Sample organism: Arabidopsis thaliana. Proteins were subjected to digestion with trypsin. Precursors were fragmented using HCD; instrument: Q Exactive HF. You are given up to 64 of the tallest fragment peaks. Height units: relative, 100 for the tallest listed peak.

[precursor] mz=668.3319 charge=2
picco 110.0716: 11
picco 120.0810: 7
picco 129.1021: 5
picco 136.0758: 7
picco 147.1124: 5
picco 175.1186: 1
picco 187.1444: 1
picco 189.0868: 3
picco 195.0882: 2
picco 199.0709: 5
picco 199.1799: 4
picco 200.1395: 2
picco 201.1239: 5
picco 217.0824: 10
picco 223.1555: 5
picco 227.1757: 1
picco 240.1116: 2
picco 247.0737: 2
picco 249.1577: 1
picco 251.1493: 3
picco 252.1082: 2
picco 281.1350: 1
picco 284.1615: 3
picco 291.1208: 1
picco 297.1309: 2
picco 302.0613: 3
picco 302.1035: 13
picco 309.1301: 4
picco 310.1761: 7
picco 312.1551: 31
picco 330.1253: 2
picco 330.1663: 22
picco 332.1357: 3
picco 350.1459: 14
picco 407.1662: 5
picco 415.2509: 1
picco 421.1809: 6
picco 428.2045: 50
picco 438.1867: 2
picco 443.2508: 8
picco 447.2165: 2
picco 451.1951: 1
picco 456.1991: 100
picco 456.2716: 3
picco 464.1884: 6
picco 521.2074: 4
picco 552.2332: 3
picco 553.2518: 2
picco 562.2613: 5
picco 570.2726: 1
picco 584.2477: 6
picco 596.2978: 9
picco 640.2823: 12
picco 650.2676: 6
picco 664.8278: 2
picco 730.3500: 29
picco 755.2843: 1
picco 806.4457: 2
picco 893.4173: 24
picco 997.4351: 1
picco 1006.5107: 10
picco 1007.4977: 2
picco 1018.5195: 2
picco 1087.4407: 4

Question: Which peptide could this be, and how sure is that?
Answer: DTLIYPAHDYK
How sure: 99%

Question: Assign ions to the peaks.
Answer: b3-H2O 312.16, y6 730.35, y7 893.42, b3 330.17, immonium H 110.07, b2 217.08, y8 1006.51, b4 443.25, immonium Y 136.08, y2 310.18, int(PAHD) 421.18, int(PAHDY) 584.25, y1-H2O 129.10, b2-H2O 199.07, y4 562.26, y1 147.11, a2 189.09, y7++ 447.22

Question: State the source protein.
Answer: Persulfide dioxygenase ETHE1 homolog, mitochondrial (GLY3, Q9C8L4), residues 225 to 235; the same sequence is also encoded elsewhere (other genes: 3).

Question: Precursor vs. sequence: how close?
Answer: Compared with the calculated m/z (668.3326), the error amounts to -1.1 ppm.

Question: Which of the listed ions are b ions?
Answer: b2, b3 and b4.